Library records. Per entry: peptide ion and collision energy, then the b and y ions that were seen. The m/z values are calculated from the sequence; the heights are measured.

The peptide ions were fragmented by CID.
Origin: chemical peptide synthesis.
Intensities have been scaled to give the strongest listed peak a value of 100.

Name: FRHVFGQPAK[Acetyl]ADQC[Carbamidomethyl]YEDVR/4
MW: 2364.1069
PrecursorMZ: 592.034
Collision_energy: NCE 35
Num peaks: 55
175.119 4 y(1)
259.632 3 y(4) 2+
270.656 1 b(4) 2+
274.187 21 y(2)
341.164 13 y(5) 2+
344.190 1 b(5) 2+
372.701 2 b(6) 2+
389.214 16 y(3)
404.221 22 b(10) 3+
421.179 13 y(6) 2+
427.900 15 b(11) 3+
436.730 32 b(7) 2+
441.236 4 b(3)
442.531 3 y(10) 3+
466.210 27 y(11) 3+
485.256 15 b(8) 2+
498.561 3 y(12) 3+
508.928 68 b(13) 3+
518.257 52 y(4)
520.775 12 b(9) 2+
540.304 5 b(4)
541.247 4 y(13) 3+
542.722 8 y(8) 2+
560.255 9 y(14) 3+
562.272 100 b(14) 3+
578.240 5 y(9) 2+
605.828 45 b(10) 2+
609.277 1 y(15) 3+
616.626 10 b(15) 3+
641.346 25 b(11) 2+
642.300 10 y(16) 3+
659.641 18 b(16) 3+
663.293 4 y(10) 2+
681.320 65 y(5)
687.373 2 b(5)
687.986 2 y(17) 3+
697.983 28 b(17) 3+
698.860 51 b(12) 2+
731.006 17 b(18) 3+
740.020 2 y(18) 3+
744.394 4 b(6)
747.338 11 y(12) 2+
762.889 34 b(13) 2+
811.367 2 y(13) 2+
839.878 4 y(14) 2+
841.351 32 y(6)
842.904 28 b(14) 2+
872.453 5 b(7)
913.412 3 y(15) 2+
924.436 5 b(15) 2+
962.947 1 y(16) 2+
969.505 7 b(8)
1046.471 1 b(17) 2+
1084.436 4 y(8)
1155.474 2 y(9)

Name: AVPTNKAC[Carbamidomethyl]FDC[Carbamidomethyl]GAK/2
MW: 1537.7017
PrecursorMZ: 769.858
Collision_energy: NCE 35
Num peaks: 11
435.202 6 y(4)
585.755 2 y(10) 2+
684.805 100 y(12) 2+
697.297 2 y(6)
734.340 2 y(13) 2+
857.328 3 y(7)
928.365 7 y(8)
1056.460 2 y(9)
1104.514 4 b(10)
1170.503 2 y(10)
1368.604 3 y(12)

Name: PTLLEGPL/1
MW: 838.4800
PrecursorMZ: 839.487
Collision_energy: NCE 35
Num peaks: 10
286.176 8 y(3)
312.192 18 b(3)
415.219 10 y(4)
425.276 31 b(4)
528.303 25 y(5)
554.318 100 b(5)
611.340 72 b(6)
641.387 17 y(6)
708.393 12 b(7)
742.435 2 y(7)

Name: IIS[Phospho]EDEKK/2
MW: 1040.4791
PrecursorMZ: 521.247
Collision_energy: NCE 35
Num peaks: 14
147.113 1 y(1)
227.175 36 b(2)
260.142 1 y(4) 2+
275.208 40 y(2)
394.174 10 b(3)
404.250 21 y(3)
408.163 16 y(6) 2+
464.705 30 y(7) 2+
638.243 13 b(5)
648.320 13 y(5)
767.286 12 b(6)
815.318 100 y(6)
895.381 8 b(7)
928.402 5 y(7)

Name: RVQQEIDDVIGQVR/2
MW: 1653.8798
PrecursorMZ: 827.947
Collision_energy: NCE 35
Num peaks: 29
384.235 4 b(3)
402.246 1 y(3)
459.267 5 y(4)
492.741 2 b(8) 2+
507.783 1 y(9) 2+
512.294 3 b(4)
542.275 2 b(9) 2+
572.352 5 y(5)
636.333 3 y(11) 2+
641.337 15 b(5)
671.420 99 y(6)
691.357 1 b(12) 2+
700.362 1 y(12) 2+
740.891 2 b(13) 2+
754.421 5 b(6)
786.447 78 y(7)
869.448 86 b(7)
901.474 7 y(8)
984.474 100 b(8)
1014.558 12 y(9)
1083.543 15 b(9)
1143.600 4 y(10)
1196.627 16 b(10)
1253.648 5 b(11)
1271.659 2 y(11)
1381.707 8 b(12)
1399.718 1 y(12)
1480.775 9 b(13)
1498.786 7 y(13)